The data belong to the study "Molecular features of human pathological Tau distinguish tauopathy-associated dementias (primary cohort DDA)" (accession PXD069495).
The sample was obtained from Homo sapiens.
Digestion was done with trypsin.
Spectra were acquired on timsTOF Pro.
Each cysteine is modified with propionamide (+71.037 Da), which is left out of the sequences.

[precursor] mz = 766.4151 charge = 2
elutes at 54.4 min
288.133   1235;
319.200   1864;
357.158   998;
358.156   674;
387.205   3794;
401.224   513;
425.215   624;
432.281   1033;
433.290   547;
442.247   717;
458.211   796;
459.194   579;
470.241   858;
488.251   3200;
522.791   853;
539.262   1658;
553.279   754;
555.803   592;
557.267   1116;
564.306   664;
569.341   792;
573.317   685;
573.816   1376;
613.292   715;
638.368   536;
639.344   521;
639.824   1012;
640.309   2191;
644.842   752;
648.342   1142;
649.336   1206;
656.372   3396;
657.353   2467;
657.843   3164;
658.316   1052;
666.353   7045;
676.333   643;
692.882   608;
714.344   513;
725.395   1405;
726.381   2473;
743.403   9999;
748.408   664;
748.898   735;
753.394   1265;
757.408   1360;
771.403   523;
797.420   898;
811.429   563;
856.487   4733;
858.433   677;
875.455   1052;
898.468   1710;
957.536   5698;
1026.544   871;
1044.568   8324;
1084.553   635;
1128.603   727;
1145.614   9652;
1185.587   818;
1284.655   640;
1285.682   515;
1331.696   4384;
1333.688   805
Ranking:
* SIWTSTISSHLATK (0.99)
Modified residues: none; Mass error: +7.5 ppm; Explained intensity: 76%; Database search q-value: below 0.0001; Species: Homo sapiens; Termini: one end was not made by the enzyme; Residues whose order the peaks leave open: S1-I2, T13-K14
Fragment ions:
mz,ion
319.20,y3
432.28,y4
569.34,y5
656.37,y6
743.40,y7
856.49,y8
957.54,y9
1044.57,y10
522.79,y10^2+
1145.61,y11
573.32,y11^2+
1331.70,y12
666.35,y12^2+
387.21,b3
488.25,b4
676.33,b6
1284.66,b12
638.37,y6-H2O
639.34,y6-NH3
725.40,y7-H2O
726.38,y7-NH3
1026.54,y10-H2O
1128.60,y11-NH3
564.31,y11-H2O^2+
657.35,y12-H2O^2+
657.84,y12-NH3^2+
470.24,b4-H2O
557.27,b5-H2O
658.32,b6-H2O
771.40,b7-H2O
858.43,b8-H2O
757.41,parent-H2O^2+
288.13,WT internal
425.22,ISSH internal